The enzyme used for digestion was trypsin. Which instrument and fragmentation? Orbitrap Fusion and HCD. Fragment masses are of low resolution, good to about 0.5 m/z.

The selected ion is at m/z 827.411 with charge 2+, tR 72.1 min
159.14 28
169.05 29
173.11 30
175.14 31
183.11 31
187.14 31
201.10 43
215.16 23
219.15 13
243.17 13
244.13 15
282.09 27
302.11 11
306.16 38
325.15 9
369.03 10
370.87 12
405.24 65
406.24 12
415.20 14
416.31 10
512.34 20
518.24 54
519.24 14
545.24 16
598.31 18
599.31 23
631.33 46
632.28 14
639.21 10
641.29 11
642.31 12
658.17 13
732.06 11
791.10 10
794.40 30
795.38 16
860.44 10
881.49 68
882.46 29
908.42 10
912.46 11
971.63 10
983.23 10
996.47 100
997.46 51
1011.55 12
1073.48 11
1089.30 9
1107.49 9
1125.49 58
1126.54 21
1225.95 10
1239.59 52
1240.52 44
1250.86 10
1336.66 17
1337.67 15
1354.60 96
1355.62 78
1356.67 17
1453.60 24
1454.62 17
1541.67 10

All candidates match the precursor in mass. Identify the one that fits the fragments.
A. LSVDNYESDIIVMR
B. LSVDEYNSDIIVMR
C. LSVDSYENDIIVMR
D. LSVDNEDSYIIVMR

D, i.e. LSVDNEDSYIIVMR.

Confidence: almost certain
Fragment annotation: 173.11 [a_2] | 175.14 [y_1] | 183.11 [b_2-H2O] | 201.10 [b_2] | 282.09 [b_3-H2O] | 306.16 [y_2] | 405.24 [y_3] | 406.24 [y_3 M+1] | 415.20 [b_4] | 518.24 [y_4] | 519.24 [y_4 M+1] | 631.33 [y_5] | 632.28 [y_5 M+1] | 641.29 [b_6-NH3] | 658.17 [b_6] | 794.40 [y_6] | 795.38 [y_6 M+1] | 860.44 [b_8] | 881.49 [y_7] | 882.46 [y_7 M+1] | 996.47 [y_8] | 997.46 [y_8 M+1] | 1107.49 [y_9-H2O] | 1125.49 [y_9] | 1126.54 [y_9 M+1] | 1239.59 [y_10] | 1240.52 [y_10 M+1] | 1336.66 [y_11-H2O] | 1337.67 [y_11-H2O M+1] | 1354.60 [y_11] | 1355.62 [y_11 M+1] | 1453.60 [y_12] | 1454.62 [y_12 M+1]